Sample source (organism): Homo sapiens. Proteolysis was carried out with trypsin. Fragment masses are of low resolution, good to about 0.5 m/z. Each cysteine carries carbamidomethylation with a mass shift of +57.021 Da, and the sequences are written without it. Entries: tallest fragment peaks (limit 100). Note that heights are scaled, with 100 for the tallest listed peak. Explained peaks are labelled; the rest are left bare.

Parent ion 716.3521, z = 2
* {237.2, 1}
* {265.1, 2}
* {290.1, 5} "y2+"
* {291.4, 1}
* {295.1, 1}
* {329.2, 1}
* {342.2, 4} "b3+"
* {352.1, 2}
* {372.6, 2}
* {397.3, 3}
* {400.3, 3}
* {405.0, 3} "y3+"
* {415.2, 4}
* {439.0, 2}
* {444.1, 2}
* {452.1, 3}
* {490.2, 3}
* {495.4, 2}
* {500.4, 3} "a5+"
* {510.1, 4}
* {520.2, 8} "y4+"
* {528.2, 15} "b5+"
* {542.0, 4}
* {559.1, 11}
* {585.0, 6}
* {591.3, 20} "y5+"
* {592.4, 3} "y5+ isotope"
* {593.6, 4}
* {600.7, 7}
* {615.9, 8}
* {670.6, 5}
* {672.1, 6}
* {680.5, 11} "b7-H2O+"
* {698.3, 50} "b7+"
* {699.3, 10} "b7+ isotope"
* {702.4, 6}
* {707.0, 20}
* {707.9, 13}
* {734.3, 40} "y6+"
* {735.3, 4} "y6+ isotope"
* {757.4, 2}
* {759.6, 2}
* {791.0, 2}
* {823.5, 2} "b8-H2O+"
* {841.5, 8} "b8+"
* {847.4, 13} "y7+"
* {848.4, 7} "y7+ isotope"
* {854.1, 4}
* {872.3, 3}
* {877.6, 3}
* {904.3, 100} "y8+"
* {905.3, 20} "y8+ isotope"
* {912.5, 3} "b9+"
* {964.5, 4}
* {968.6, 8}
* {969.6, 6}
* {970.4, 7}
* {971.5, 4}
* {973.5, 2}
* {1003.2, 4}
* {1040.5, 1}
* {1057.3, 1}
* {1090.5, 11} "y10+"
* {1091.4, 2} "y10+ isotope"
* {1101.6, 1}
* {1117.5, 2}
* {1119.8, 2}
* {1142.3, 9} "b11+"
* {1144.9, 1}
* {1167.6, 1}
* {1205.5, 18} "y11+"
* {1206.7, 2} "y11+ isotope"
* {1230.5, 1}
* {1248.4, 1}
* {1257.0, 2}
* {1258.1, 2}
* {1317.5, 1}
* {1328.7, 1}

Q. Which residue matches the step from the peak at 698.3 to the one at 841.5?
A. The gap equals 143.2 and corresponds to glutamate (E) with methylation, which has a residue mass of 143.1.

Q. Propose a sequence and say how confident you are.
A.
* ILDSVGIE(me)ADDDR: 90%

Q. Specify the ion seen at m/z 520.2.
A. Peak at m/z 520.2, assigned y4+: the last 4 residues (DDDR), charge 1+.

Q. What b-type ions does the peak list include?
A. b3, b5, b7, b8, b9 and b11.

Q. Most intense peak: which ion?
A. mz=904.3; ion=y8+; description=the last 8 residues (GIEADDDR), charge 1+

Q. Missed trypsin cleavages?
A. None present.